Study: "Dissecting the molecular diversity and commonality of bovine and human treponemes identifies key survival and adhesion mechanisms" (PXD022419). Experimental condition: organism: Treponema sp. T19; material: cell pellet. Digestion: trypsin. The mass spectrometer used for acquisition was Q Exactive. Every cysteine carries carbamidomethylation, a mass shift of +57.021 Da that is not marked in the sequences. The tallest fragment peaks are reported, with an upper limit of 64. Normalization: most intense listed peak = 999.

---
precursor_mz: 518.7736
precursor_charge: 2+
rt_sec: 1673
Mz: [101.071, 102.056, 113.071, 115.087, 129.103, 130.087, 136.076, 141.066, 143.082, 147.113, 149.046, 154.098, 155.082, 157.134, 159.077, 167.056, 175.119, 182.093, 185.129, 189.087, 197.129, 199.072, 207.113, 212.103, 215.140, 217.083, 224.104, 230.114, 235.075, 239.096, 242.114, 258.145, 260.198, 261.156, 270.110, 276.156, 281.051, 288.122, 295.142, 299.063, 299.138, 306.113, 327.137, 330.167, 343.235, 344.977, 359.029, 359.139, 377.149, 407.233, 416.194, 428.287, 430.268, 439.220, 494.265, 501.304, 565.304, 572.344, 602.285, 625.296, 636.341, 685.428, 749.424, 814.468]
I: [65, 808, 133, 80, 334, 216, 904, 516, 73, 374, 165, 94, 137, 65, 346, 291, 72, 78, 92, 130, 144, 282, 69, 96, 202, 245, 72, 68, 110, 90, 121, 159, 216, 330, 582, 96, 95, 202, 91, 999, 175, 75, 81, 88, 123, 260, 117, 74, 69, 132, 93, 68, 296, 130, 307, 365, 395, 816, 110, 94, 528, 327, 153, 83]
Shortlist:
- ASELAASM[+15.9949]IK (99%)
Mods: oxidation on M8
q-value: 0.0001
Source protein: ABC transporter substrate-binding protein PnrA-like domain-containing protein (HMPREF9195_01007, A0AA87NMG1)
Residues: 213-222
Fragment ions: imm. E at 102.06 | y1-H2O at 129.10 | y1-NH3 at 130.09 | b2-H2O at 141.07 | y1 at 147.11 | b2 at 159.08 | AAS-H2O internal at 212.10 | AAS internal at 230.11 | y2 at 260.20 | b3-H2O at 270.11 | b3 at 288.12 | ASM[+15.9949] internal at 306.11 | SEL internal at 330.17 | y3-CH4SO at 343.24 | AASM[+15.9949] internal at 377.15 | y3 at 407.23 | y4-CH4SO at 430.27 | y4 at 494.27 | y5-CH4SO at 501.30 | y5 at 565.30 | y6-CH4SO at 572.34 | y6 at 636.34 | y7-CH4SO at 685.43 | y7 at 749.42 | y8-CH4SO at 814.47